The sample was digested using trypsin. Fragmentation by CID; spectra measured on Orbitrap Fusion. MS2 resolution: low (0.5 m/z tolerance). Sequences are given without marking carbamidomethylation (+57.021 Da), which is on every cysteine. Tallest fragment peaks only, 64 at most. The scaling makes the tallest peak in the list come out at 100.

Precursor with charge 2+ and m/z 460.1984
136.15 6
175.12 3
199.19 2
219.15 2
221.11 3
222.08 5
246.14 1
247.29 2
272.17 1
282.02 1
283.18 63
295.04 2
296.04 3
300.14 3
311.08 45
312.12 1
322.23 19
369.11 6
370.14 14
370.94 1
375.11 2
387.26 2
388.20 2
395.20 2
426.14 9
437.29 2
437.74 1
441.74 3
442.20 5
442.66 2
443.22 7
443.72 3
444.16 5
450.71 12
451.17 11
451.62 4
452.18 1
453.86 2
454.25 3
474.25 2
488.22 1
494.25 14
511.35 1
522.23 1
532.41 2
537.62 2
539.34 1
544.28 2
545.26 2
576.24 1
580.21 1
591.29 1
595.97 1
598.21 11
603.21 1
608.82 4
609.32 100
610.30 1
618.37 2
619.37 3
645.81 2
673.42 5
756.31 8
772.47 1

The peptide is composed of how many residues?
Its length is 7 residues.

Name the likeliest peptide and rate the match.
YFDGDFR (99%)

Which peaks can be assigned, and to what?
y5: 609.32
a2: 283.18
b2: 311.08
y2: 322.23
y6-H2O²⁺ or y6-NH3²⁺: 370.14
y4: 494.25
prec-H2O²⁺: 451.17
b5: 598.21
b3: 426.14
y6: 756.31
y1: 175.12
y3: 437.29
y5 iso1: 610.30

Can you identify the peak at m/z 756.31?
The signal at m/z 756.31 is annotated y6: the last 6 residues (FDGDFR), charge 1+.